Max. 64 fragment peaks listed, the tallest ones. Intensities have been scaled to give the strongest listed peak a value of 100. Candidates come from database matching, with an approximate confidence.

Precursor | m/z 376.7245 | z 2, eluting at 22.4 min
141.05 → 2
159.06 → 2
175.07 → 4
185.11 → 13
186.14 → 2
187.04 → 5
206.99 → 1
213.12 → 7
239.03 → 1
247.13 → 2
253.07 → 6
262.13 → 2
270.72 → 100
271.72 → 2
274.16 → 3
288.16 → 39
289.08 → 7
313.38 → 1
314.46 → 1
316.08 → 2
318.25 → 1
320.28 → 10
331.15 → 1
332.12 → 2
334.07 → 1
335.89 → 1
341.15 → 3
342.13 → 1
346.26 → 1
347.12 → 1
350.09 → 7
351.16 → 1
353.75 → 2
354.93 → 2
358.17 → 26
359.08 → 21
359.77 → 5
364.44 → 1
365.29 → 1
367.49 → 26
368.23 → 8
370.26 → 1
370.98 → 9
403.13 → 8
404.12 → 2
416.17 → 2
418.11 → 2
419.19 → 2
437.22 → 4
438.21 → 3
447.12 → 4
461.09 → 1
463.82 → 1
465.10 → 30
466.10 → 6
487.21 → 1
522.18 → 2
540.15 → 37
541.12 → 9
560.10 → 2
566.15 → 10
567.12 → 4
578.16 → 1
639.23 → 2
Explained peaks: 175.07 y1 +R, 288.16 y2 +L, 465.10 b5, 253.07 b3-H2O, 350.09 b4-H2O, 447.12 b5-H2O, 437.22 a5, 367.49 precursor-H2O++, 466.10 b5 iso1
Interpretation: QAAPPLR
ID confidence: 65%

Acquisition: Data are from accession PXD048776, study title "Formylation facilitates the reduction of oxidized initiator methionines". The specimen is from Escherichia coli. Experimental condition: method: C18 nanoLC, Orbitrap Fusion Lumos, positive mode, DDA CID. Digestion of the proteins employed trypsin. Fragmentation | CID. Fragment tolerance: 0.5 m/z.